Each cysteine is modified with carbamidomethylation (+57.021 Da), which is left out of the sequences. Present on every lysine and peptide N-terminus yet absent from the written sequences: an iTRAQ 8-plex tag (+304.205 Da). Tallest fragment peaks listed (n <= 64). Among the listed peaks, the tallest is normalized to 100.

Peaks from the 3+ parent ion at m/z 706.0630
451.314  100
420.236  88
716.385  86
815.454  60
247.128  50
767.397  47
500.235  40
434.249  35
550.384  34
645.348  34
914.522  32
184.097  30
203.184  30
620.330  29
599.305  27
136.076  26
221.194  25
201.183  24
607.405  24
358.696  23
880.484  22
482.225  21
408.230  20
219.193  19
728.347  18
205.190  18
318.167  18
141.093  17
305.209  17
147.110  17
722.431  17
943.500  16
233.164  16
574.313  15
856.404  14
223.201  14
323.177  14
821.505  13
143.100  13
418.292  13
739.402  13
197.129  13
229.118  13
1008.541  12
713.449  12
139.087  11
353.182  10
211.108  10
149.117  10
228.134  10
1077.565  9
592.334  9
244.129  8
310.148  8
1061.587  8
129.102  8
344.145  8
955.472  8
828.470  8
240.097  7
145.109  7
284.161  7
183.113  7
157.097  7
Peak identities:
m/z 451.314: y1 +K
m/z 550.384: y2 +V
m/z 713.449: y3 +Y
m/z 828.470: y4 +D
m/z 420.236: b1 +D
m/z 574.313: b3 +PG
m/z 645.348: b4 +A
m/z 716.385: b5 +A
m/z 815.454: b6 +V
m/z 914.522: b7 +V
m/z 1061.587: b8 +F
m/z 136.076: immonium Y
m/z 305.209: cleaved tag
Likeliest peptide: DPGAAVVFINDYVK, 0.99
Mods: only the fixed ones
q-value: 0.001
Species: Sus scrofa
Stretches of unproven order: P2-G3, I9-N10

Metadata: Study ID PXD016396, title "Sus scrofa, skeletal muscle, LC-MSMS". Species: Sus scrofa domesticus. Recorded for this sample: run type: fraction series; strain: Duroc x Landrace x Large White crossbred; material: longissimus dorsi skeletal muscle; multiplexed diets: control (1.31% lysine), lysine deficiency (0.83% lysine), lysine rescue, pooled reference; fraction: 12. Enzyme: trypsin. Tandem mass spectra were obtained on Orbitrap Fusion by means of HCD fragmentation.